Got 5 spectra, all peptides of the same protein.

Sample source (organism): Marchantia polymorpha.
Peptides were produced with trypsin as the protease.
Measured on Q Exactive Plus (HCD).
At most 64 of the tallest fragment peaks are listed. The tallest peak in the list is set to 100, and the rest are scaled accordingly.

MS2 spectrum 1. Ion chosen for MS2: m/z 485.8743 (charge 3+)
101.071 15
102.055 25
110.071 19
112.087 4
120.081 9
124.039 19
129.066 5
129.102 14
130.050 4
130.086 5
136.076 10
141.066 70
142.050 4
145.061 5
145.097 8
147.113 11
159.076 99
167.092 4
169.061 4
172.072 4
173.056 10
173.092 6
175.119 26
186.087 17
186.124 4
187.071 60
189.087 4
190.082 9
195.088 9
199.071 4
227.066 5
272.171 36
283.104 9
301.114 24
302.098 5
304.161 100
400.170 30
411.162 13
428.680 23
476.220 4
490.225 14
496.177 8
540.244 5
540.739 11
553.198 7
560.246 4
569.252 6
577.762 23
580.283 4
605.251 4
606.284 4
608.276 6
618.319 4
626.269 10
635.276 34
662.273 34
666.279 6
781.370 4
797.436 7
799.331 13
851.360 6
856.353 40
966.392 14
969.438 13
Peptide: GEDGQLGHGDADER
Certainty: 0.99
Alternatives: none
Fragment ions:
- immonium Q, 101.071
- immonium E, 102.055
- immonium H, 110.071
- immonium R-17, 112.087
- internal DG-28, 145.061
- a2, 159.076
- internal GH-28, 167.092
- b2-18, 169.061
- internal DG, 173.056
- y1, 175.119
- internal GQ, 186.087
- b2, 187.071
- internal GH, 195.088
- internal DGQ, 301.114
- b3, 302.098
- y2, 304.161
- y7^2, 400.170
- y8^2, 428.680
- y9-18^2, 476.220
- y4, 490.225
- y10-18^2, 540.244
- y10-17^2, 540.739
- y11-17^2, 569.252
- y11^2, 577.762
- y5, 605.251
- y12-18^2, 626.269
- y12^2, 635.276
- y6, 662.273
- y7, 799.331
- b9, 851.360
- y8, 856.353
- b10, 966.392
- y9, 969.438

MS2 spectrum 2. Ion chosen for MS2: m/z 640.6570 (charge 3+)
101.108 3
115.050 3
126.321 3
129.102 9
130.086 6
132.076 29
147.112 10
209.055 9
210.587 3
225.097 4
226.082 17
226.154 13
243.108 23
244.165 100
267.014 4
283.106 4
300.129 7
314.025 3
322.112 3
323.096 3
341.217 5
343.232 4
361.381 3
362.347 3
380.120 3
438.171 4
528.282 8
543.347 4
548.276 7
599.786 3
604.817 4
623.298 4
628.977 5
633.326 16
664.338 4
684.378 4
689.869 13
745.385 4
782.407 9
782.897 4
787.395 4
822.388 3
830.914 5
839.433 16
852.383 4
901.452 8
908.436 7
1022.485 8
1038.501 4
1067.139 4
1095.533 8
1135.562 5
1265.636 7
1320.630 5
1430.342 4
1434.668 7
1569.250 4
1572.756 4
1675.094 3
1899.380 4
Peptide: NQNGQLGLGHNEDSLVPK
Certainty: 0.99
Alternatives: none
Fragment ions:
- immonium K, 101.108
- y1-18, 129.102
- y1-17, 130.086
- y1, 147.112
- b2-18, 225.097
- b2-17, 226.082
- y2-18, 226.154
- b2, 243.108
- y2, 244.165
- internal QNG, 300.129
- internal LGLG, 341.217
- y3, 343.232
- internal GHNE, 438.171
- y5, 543.347
- y10^2, 548.276
- y11^2, 604.817
- y12^2, 633.326
- y13^2, 689.869
- y14-17^2, 745.385
- y15^2, 782.407
- y16-17^2, 830.914
- y16^2, 839.433
- y8, 901.452
- y9, 1038.501
- y10, 1095.533
- y12, 1265.636

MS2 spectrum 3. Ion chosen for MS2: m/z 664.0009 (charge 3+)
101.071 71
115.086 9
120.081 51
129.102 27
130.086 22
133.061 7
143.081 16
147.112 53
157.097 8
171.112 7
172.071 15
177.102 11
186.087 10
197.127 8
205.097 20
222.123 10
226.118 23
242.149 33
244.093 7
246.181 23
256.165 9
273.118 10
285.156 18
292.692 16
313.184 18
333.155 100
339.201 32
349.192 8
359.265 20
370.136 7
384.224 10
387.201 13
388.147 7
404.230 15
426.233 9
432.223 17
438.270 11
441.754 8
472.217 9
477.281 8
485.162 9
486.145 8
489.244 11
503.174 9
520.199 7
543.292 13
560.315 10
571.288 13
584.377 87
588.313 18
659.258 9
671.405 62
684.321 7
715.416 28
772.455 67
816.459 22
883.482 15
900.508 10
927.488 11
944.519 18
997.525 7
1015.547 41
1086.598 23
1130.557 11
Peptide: FGQVGVGNTDDQTSPQLVK
Certainty: 0.99
Alternatives: none
Fragment ions:
- immonium Q, 101.071
- immonium F, 120.081
- y1-18, 129.102
- y1-17, 130.086
- y1, 147.112
- internal VG, 157.097
- internal GN, 172.071
- a2, 177.102
- internal GQ, 186.087
- b2, 205.097
- internal PQ, 226.118
- internal DQ, 244.093
- y2, 246.181
- internal VGV, 256.165
- internal GNT, 273.118
- internal GQV, 285.156
- y5^2, 292.692
- b3, 333.155
- internal PQL, 339.201
- y3, 359.265
- internal GNTD, 388.147
- a4, 404.230
- internal SPQL, 426.233
- b4, 432.223
- internal PQLV, 438.270
- y8-18^2, 441.754
- b5-17, 472.217
- b5, 489.244
- a6, 560.315
- b6-17, 571.288
- y5, 584.377
- b6, 588.313
- y6, 671.405
- y7, 772.455
- y8-17, 883.482
- y8, 900.508
- y9-18, 997.525
- y9, 1015.547
- y10, 1130.557
Probably co-isolated: AAVAAQTPLGVMAK (2+), giving b2 143.081, b3 242.149, b4 313.184, y3 349.192, b5 384.224, y7 715.416, y8 816.459, y9 944.519, y11 1086.598

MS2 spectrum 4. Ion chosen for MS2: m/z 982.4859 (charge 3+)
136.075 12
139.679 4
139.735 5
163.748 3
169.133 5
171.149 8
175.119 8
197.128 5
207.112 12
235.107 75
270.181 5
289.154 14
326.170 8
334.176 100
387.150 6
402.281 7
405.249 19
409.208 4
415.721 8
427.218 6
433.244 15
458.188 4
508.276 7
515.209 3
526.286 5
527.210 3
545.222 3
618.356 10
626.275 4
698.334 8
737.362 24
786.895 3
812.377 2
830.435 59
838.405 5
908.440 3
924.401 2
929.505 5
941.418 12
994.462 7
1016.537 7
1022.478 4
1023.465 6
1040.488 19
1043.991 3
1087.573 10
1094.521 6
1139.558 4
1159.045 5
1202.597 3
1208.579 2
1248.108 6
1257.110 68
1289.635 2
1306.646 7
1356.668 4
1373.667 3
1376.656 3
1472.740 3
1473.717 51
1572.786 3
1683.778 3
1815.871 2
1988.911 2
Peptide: YAVVPVETVGDNEVPSSDASVPDTDVKR
Certainty: 0.99
Alternatives: none
Fragment ions:
- immonium Y, 136.075
- internal VP-28, 169.133
- y1, 175.119
- internal VP, 197.128
- a2, 207.112
- b2, 235.107
- internal AVV, 270.181
- internal PVE, 326.170
- b3, 334.176
- internal PSSD, 387.150
- y3, 402.281
- a4, 405.249
- y7^2, 415.721
- internal PVET, 427.218
- b4, 433.244
- internal DNEV, 458.188
- internal PVETV, 526.286
- internal PSSDAS, 545.222
- y5, 618.356
- y14^2, 737.362
- y15^2, 786.895
- y7, 830.435
- y17^2, 908.440
- y8, 929.505
- y19^2, 994.462
- y9, 1016.537
- y20^2, 1043.991
- y10, 1087.573
- y21^2, 1094.521
- y22^2, 1159.045
- y11, 1202.597
- y23^2, 1208.579
- y24-18^2, 1248.108
- y24^2, 1257.110
- y12, 1289.635
- y25^2, 1306.646
- b13, 1373.667
- y13, 1376.656
- y14, 1473.717
- y15, 1572.786
- y17, 1815.871

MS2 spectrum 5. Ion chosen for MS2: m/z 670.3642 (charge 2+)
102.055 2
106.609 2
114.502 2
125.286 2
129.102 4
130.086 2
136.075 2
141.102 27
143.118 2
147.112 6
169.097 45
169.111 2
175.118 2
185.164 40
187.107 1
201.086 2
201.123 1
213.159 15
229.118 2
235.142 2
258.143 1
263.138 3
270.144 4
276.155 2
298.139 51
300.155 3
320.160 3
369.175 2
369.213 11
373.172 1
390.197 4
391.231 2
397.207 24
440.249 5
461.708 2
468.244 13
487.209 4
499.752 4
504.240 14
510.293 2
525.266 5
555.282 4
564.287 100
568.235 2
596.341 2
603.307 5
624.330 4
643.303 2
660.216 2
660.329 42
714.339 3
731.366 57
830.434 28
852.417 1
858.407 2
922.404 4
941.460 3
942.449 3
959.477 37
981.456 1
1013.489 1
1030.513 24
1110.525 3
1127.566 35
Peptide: LVPAEVAGVNNEK
Certainty: 0.99
Alternatives: none
Fragment ions:
- immonium E, 102.055
- y1-18, 129.102
- y1-17, 130.086
- internal PA-28, 141.102
- y1, 147.112
- internal PA, 169.097
- a2, 185.164
- internal AE, 201.086
- internal EV-28, 201.123
- b2, 213.159
- internal EV, 229.118
- y2-18, 258.143
- y2, 276.155
- internal PAE, 298.139
- internal AEV, 300.155
- y3-17, 373.172
- y3, 390.197
- internal VPAE, 397.207
- internal PAEVA, 468.244
- y4-17, 487.209
- y4, 504.240
- b5, 510.293
- internal PAEVAG, 525.266
- y11-18^2, 555.282
- y11^2, 564.287
- y5, 603.307
- y6-17, 643.303
- y6, 660.329
- y7-17, 714.339
- y7, 731.366
- y8, 830.434
- y9-18, 941.460
- y9-17, 942.449
- y9, 959.477
- y10-17, 1013.489
- y10, 1030.513
- y11, 1127.566

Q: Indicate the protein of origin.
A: RCC1-like domain-containing protein (AXG93_4080s1070, A0A176VV40).

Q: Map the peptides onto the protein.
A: GEDGQLGHGDADER (42-55), NQNGQLGLGHNEDSLVPK (147-164), LVPAEVAGVNNEK (213-225), FGQVGVGNTDDQTSPQLVK (305-323), YAVVPVETVGDNEVPSSDASVPDTDVKR (407-434).

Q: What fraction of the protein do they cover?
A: 92 of 439 residues covered (21%).